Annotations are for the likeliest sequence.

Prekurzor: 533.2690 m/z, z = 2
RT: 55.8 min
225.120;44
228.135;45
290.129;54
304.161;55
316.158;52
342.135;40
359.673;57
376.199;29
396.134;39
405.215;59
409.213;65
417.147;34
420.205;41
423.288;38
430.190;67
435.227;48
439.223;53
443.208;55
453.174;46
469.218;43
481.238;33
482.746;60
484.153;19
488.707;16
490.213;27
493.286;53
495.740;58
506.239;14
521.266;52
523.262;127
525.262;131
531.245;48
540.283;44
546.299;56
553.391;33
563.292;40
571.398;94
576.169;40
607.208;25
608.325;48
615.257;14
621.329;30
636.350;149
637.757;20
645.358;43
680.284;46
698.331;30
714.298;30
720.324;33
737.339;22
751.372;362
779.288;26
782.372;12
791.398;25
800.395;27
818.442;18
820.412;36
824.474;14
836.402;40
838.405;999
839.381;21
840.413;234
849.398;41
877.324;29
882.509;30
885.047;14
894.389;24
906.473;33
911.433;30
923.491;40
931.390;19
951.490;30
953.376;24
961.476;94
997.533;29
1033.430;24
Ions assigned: 376.199 = y3 +NSR | 523.262 = y4 +F | 636.350 = y5 +I | 751.372 = y6 +D | 838.405 = y7 +S | 951.490 = y8 +I | 228.135 = b2 +NI | 430.190 = b4 +SD | 506.239 = y4-NH3 | 525.262 = b5-H2O
Shortlist:
  NISDIFNSR, probability 99%
Mods: none
Molecular formula: C45H72N14O16
Theoretical neutral mass: 1064.5251 Da
Error: -1.5 ppm
Share of listed intensity explained: 42%
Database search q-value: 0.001
Observed mass: 1064.523 Da
Peptide ends: one end was not made by the enzyme
Stretches of unproven order: N7-R9

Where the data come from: The sample derives from Flavobacterium johnsoniae. The proteins underwent trypsin digestion. Spectra were acquired on timsTOF Pro.